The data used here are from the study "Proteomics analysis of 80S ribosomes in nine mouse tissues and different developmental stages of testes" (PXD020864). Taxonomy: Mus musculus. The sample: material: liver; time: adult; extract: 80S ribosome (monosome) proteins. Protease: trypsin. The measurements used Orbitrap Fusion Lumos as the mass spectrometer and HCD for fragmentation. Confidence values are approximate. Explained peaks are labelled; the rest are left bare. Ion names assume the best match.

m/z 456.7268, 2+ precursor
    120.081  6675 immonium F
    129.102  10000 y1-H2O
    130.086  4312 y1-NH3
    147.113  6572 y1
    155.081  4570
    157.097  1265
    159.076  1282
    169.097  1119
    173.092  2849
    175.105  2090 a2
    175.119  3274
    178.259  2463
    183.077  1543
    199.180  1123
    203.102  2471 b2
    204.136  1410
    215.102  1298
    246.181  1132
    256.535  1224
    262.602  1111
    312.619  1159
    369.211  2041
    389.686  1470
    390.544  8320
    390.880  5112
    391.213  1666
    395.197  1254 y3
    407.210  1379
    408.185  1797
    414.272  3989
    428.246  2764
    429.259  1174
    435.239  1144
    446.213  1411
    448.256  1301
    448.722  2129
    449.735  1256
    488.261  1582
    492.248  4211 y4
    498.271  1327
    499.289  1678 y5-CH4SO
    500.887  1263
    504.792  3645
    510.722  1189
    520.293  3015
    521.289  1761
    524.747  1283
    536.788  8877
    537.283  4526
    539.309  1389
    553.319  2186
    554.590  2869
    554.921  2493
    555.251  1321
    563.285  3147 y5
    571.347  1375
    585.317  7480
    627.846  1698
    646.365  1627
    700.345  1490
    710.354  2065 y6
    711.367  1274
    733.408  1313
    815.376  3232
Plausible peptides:
* TTFAPTM(ox)K (prob. 99%)
Precursor error: -3.5 ppm
Intensity explained: 27%
Backbone bonds with an ion: 5 of 7
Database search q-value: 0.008
From protein: ATP-binding cassette sub-family A member 6 (Abca6, Q8K441)
Measured neutral mass: 911.439 Da
Order not shown by the fragments: T6-M7